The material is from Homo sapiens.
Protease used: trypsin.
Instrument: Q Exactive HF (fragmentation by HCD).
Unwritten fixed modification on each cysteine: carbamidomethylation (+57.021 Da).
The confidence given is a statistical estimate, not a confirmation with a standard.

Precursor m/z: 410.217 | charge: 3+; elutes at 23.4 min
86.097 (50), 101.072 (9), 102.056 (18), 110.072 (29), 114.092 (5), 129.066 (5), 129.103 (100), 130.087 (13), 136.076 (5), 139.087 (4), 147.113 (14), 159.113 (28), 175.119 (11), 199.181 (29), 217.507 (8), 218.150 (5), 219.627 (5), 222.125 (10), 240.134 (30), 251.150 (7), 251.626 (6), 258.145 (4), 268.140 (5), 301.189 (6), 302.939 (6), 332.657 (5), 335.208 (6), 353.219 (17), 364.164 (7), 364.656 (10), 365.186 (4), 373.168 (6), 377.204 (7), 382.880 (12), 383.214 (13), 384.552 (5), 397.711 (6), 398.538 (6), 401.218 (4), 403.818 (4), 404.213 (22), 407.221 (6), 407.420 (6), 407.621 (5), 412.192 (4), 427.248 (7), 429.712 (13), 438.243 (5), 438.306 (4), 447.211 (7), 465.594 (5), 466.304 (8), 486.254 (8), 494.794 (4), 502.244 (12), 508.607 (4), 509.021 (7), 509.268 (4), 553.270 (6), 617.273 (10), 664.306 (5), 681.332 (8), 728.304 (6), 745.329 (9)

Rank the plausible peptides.
1. EKLIQDHM(ox)AK, confident, 99%

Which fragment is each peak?
immonium L/I (86.10) | immonium Q (101.07) | a1+ (102.06) | immonium H (110.07) | y1-H2O+ (129.10) | y1-NH3+ (130.09) | y1+ (147.11) | y2+ (218.15) | y4-CH4SO++ (219.63) | b2-H2O+ (240.13) | y4++ (251.63) | b2+ (258.15) | y3-CH4SO+ (301.19) | b3-H2O+ (353.22) | y6-H2O++ (364.16) | y6-NH3++ (364.66) | y3+ (365.19) | y6++ (373.17) | y7-CH4SO++ (397.71) | p-H2O+++ (404.21) | y7++ (429.71) | b4-H2O+ (466.30) | y8++ (486.25) | y4+ (502.24) | y5-CH4SO+ (553.27) | y5+ (617.27) | y6-CH4SO+ (681.33) | y6-NH3+ (728.30) | y6+ (745.33)

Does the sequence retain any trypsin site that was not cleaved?
Missed after K2; count 1.

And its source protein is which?
Histone acetyltransferase KAT6A (KAT6A, Q92794), residues 750 to 759.

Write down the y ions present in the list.
y1, y2, y3, y4, y5, y6, y7 and y8.

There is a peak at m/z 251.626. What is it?
The peak at m/z 251.626 is assigned to y4++, which represents the last 4 residues (HMAK), charge 2+.